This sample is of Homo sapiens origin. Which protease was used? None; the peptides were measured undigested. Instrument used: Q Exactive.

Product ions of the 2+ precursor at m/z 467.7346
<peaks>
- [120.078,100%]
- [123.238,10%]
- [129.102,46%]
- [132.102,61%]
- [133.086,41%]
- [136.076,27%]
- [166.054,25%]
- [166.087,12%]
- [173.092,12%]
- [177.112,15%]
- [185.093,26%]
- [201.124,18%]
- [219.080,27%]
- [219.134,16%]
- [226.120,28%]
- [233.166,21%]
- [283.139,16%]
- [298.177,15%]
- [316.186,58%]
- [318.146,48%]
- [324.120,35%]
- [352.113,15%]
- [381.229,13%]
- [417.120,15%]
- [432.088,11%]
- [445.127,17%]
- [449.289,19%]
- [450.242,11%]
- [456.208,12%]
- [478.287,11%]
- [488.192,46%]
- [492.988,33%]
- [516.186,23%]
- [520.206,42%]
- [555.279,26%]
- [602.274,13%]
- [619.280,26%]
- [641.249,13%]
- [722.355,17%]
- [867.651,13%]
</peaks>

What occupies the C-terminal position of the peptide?
Leucine or isoleucine, written L/I.

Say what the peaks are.
132.10: y1 | 219.13: y2 | 316.19: y3 | 219.08: b2 | 318.15: b3 | 520.21: b5 | 619.28: b6 | 201.12: y2-H2O | 298.18: y3-H2O | 456.21: b5-CH4SO | 555.28: b6-CH4SO

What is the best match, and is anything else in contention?
* M[Oxidation]AVSDVPSL | 99%

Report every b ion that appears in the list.
b2, b3, b5 and b6.

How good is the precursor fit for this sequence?
Error +7.4 ppm vs. calculated m/z 467.7311.

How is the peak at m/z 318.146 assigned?
That peak, m/z 318.146, is b3: the first 3 residues (MAV), charge 1+.

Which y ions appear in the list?
y1, y2 and y3.